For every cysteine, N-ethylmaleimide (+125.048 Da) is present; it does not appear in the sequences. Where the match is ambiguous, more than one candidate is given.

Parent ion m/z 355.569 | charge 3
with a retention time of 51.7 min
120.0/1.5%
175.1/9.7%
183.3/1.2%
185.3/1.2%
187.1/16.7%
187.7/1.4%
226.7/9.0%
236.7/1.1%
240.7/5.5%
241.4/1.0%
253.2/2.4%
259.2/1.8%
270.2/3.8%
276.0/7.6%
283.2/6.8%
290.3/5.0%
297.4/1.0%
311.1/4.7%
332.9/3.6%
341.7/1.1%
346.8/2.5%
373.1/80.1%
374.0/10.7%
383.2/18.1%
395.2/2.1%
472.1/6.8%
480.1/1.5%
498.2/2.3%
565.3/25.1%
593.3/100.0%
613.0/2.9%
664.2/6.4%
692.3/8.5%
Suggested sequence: LRLPLVPTR
Reliability: 0.99
Competing matches: none
PTMs: none | Molecular formula: C49H89N15O11 | Monoisotopic mass: 1063.6866 Da | Intensity explained: 84% | Cleavages seen: 7 of 8 | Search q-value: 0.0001
Explained peaks: y1 at 175.1, y2 at 276.0, y3 at 373.1, y3(2+) at 187.1, y4 at 472.1, b2 at 270.2, b3 at 383.2, b4(2+) at 240.7, b5 at 593.3, b6 at 692.3, b6(2+) at 346.8, b7(2+) at 395.2, a5 at 565.3, y3+i at 374.0

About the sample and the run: The peptides come from proteins digested with trypsin. For these measurements the instrument was Orbitrap Fusion Lumos and fragmentation was done by HCD. The fragment scans are low resolution (about ±0.5 m/z).